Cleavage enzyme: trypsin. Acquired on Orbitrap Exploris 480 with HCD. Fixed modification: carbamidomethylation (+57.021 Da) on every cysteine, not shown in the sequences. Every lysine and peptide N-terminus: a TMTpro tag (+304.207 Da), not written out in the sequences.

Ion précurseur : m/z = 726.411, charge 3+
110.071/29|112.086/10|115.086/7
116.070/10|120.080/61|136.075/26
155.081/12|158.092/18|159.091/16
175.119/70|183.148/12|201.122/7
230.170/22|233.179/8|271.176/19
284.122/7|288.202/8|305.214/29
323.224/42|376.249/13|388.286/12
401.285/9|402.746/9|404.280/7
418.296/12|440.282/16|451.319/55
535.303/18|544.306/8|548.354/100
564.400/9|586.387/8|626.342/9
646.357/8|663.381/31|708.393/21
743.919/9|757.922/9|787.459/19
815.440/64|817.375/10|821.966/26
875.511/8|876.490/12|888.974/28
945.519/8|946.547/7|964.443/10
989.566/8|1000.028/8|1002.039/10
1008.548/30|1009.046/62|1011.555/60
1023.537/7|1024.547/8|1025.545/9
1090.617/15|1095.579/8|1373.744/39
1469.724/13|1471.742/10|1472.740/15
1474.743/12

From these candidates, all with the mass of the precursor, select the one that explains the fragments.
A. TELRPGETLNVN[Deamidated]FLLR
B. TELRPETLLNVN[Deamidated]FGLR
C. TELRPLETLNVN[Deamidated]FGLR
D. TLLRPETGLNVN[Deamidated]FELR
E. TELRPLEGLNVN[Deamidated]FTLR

Choice A (TELRPGETLNVN[Deamidated]FLLR). b and y ions with a match: 18 for A, 7 for B, 7 for C, 3 for D and 7 for E.

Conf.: 99%
Annotated peaks: y1+ = 175.119 | y2+ = 288.202 | y3+ = 401.285 | y4+ = 548.354 | y5+ = 663.381 | y7+ = 876.490 | y8+ = 989.566 | y9+ = 1090.617 | y12+ = 1373.744 | y14++ = 821.966 | b2+ = 535.303 | b4++ = 402.746 | b7++ = 544.306 | b10++ = 708.393 | b11++ = 757.922 | b12++ = 815.440 | b13++ = 888.974 | b14++ = 945.519 | y1-NH3+ = 158.092 | y2-NH3+ = 271.176 | y5-NH3+ = 646.357 | b4-NH3+ = 787.459 | internal PG = 155.081 | internal PGE = 284.122 | imm. R-NH3 = 112.086 | imm. F = 120.080 | cleaved tag = 305.214